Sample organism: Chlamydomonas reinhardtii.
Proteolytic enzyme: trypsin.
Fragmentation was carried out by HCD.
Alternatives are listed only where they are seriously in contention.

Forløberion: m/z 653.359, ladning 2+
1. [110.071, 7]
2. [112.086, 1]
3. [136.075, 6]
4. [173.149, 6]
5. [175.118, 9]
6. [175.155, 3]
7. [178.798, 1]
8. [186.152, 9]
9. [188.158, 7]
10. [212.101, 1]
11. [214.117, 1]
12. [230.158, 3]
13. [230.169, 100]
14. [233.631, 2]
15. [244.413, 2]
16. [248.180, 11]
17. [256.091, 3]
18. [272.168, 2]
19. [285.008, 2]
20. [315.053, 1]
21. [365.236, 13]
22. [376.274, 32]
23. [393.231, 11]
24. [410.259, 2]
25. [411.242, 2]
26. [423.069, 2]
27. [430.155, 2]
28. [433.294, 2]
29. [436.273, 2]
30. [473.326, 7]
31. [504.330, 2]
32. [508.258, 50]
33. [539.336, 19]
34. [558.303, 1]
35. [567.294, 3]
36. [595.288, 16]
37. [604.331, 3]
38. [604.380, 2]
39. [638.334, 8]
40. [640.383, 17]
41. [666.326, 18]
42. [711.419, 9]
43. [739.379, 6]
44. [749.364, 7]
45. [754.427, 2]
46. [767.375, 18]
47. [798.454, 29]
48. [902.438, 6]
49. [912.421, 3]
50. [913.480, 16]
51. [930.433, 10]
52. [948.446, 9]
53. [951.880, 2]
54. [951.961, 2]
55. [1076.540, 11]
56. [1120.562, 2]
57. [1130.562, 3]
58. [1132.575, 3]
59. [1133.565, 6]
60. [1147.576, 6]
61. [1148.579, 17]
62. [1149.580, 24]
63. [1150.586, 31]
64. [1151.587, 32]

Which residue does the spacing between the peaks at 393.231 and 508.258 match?
Difference 115.027, in line with aspartate (D) (residue mass 115.027).

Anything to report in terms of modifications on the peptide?
Yep: a TMT 6/10/11-plex tag on the N-terminus and a TMT 6/10/11-plex tag on K7.

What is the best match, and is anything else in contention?
[TMT6plex]-YDSATYK[TMT6plex] - 0.99

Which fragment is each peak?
[(136.075, "imm Y"), (230.169, "tag ion"), (365.236, "a1"), (376.274, "y1"), (393.231, "b1"), (508.258, "b2"), (539.336, "y2"), (567.294, "a3"), (595.288, "b3"), (638.334, "a4"), (640.383, "y3"), (666.326, "b4"), (711.419, "y4"), (739.379, "a5"), (749.364, "b5-18"), (767.375, "b5"), (798.454, "y5"), (902.438, "a6"), (912.421, "b6-18"), (913.480, "y6"), (930.433, "b6")]